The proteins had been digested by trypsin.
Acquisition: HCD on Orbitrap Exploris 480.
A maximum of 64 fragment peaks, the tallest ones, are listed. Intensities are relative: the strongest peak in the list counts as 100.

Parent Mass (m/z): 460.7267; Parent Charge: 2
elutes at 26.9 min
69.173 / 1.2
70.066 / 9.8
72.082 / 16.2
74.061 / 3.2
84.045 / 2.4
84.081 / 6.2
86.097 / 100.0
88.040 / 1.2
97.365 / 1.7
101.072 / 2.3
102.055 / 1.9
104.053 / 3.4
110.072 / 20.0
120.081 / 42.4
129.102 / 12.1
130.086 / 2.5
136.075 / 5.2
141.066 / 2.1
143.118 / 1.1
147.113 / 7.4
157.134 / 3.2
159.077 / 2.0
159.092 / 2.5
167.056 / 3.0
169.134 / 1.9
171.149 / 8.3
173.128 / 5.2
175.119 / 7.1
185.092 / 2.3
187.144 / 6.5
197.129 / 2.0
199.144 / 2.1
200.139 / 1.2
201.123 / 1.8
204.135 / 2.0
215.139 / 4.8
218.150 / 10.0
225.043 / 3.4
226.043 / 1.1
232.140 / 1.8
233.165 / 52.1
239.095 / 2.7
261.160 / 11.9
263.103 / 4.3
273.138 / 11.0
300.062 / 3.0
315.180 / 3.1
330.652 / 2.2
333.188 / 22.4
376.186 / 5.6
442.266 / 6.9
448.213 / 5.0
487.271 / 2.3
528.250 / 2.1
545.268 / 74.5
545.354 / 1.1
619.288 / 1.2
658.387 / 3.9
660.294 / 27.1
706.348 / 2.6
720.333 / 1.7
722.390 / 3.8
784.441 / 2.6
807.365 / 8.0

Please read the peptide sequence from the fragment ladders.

A precursor at m/z 460.7267 with charge 2+ means a neutral mass of 919.439 Da.

y series, C-terminal residue first, counted from water plus a proton (19.018):
y1 175.119: +156.101 = R
y2 232.140: +57.021 = G
y3 333.188: +101.048 = T
y4 448.213: +115.025 = D
y5 545.268: +97.055 = P
y6 660.294: +115.026 = D
y7 807.365: +147.071 = F
Last y -> MH+ (whole peptide): 113.08 = L/I

Reading from the N-terminal end, the b series starts at a proton (1.007):
b2 261.160: +260.153 = possibly F + L/I
b3 376.186: +115.026 = D

The matching sequence is LFDPDTGR, which has a calculated mass of 919.440 Da. These steps cannot tell L from I.

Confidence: 99%
Peak identities: 70.066 immonium P, 74.061 immonium T, 86.097 immonium L/I, 88.040 immonium D, 120.081 immonium F, 141.066 internal TG-H2O, 159.077 internal TG, 175.119 y1, 232.140 y2, 233.165 a2, 261.160 b2, 263.103 internal FD, 273.138 y5++, 315.180 y3-H2O, 330.652 y6++, 333.188 y3, 376.186 b3, 448.213 y4, 545.268 y5, 660.294 y6, 807.365 y7